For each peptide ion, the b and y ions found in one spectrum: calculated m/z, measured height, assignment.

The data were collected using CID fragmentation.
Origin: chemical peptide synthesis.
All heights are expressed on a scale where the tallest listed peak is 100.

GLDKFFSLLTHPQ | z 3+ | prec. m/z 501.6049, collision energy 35
147.076 → 1 = y(1)
171.113 → 4 = b(2)
191.098 → 1 = y(3)++
241.622 → 1 = y(4)++
244.129 → 14 = y(2)
281.155 → 1 = b(5)++
286.140 → 1 = b(3)
298.164 → 18 = y(5)++
354.689 → 12 = b(6)++
354.706 → 12 = y(6)++
381.188 → 10 = y(3)
398.205 → 11 = b(7)++
398.222 → 11 = y(7)++
414.235 → 6 = b(4)
454.747 → 24 = b(8)++
471.756 → 1 = y(8)++
482.236 → 100 = y(4)
511.289 → 25 = b(9)++
545.290 → 1 = y(9)++
561.813 → 11 = b(10)++
595.320 → 71 = y(5)
609.338 → 3 = y(10)++
630.343 → 10 = b(11)++
666.851 → 29 = y(11)++
678.869 → 2 = b(12)++
708.372 → 16 = b(6)
708.404 → 16 = y(6)
723.393 → 1 = y(12)++
795.404 → 23 = b(7)
795.436 → 23 = y(7)
908.488 → 32 = b(8)
942.504 → 1 = y(8)
1021.572 → 1 = b(9)
1089.573 → 1 = y(9)
1122.619 → 1 = b(10)
1259.678 → 1 = b(11)
1332.695 → 1 = y(11)

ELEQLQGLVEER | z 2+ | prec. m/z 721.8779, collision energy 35
243.134 → 2 = b(2)
304.162 → 14 = y(2)
351.693 → 1 = y(6)++
372.177 → 3 = b(3)
433.204 → 53 = y(3)
472.264 → 1 = y(8)++
500.235 → 4 = b(4)
532.273 → 58 = y(4)
536.293 → 5 = y(9)++
600.815 → 14 = y(10)++
613.319 → 21 = b(5)
645.357 → 12 = y(5)
657.357 → 2 = y(11)++
702.378 → 100 = y(6)
741.378 → 15 = b(6)
798.399 → 4 = b(7)
830.437 → 72 = y(7)
911.483 → 18 = b(8)
943.521 → 31 = y(8)
1010.552 → 24 = b(9)
1071.579 → 16 = y(9)
1139.594 → 6 = b(10)
1200.622 → 5 = y(10)
1268.637 → 4 = b(11)
1313.706 → 1 = y(11)

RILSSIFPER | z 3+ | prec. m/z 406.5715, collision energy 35
152.584 → 1 = y(2)++
175.119 → 8 = y(1)
192.142 → 1 = b(3)++
201.111 → 20 = y(3)++
270.192 → 5 = b(2)
274.645 → 75 = y(4)++
279.174 → 2 = b(5)++
304.162 → 5 = y(2)
331.187 → 10 = y(5)++
335.716 → 38 = b(6)++
374.703 → 1 = y(6)++
383.277 → 6 = b(3)
401.214 → 100 = y(3)
409.250 → 1 = b(7)++
418.219 → 1 = y(7)++
457.777 → 1 = b(8)++
470.309 → 4 = b(4)
474.761 → 1 = y(8)++
522.298 → 1 = b(9)++
531.303 → 1 = y(9)++
548.283 → 87 = y(4)
557.341 → 36 = b(5)
661.367 → 1 = y(5)
670.425 → 74 = b(6)
748.399 → 1 = y(6)
817.493 → 7 = b(7)
914.546 → 1 = b(8)

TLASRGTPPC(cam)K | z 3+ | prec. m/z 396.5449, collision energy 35
147.113 → 1 = y(1)
215.139 → 100 = b(2)
251.128 → 11 = y(4)++
265.158 → 1 = b(5)++
286.176 → 5 = b(3)
293.669 → 1 = b(6)++
301.652 → 1 = y(5)++
307.143 → 1 = y(2)
330.163 → 7 = y(6)++
344.193 → 26 = b(7)++
373.208 → 2 = b(4)
404.196 → 3 = y(3)
408.213 → 1 = y(7)++
441.246 → 1 = b(9)++
451.729 → 20 = y(8)++
501.249 → 27 = y(4)
521.261 → 1 = b(10)++
543.790 → 33 = y(10)++
586.331 → 1 = b(6)
602.297 → 1 = y(5)
659.318 → 1 = y(6)
687.378 → 5 = b(7)
815.419 → 1 = y(7)